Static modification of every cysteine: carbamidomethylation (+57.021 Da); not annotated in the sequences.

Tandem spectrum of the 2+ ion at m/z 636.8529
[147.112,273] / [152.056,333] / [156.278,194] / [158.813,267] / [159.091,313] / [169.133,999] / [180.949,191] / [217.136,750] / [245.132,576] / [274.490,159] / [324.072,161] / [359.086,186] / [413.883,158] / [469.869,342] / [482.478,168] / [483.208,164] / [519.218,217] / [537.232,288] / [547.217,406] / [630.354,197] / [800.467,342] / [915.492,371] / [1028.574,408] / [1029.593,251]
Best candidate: LMIDGILVNER
Chance of being right: 90%
Elemental formula: C55H97N15O17S; Theoretical neutral mass: 1271.6908 Da; Mass error: +0.4 ppm; Intensity explained: 34%; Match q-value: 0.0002
Fragment matches: 217.136 -> a2, 245.132 -> b2, 630.354 -> y5, 800.467 -> y7, 915.492 -> y8, 1028.574 -> y9

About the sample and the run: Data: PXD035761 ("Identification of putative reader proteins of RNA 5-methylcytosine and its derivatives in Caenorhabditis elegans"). Species of origin: Caenorhabditis elegans. Recorded for this sample: material: whole worm lysate, RNA bait pulldown; time: gravid adult; medium: NGM plates with E. coli HB101. Enzymatic digestion was performed using trypsin. Measurements were performed with Q Exactive as the instrument. Where isotope peaks gave a fragment's charge, it was converted to its singly charged m/z.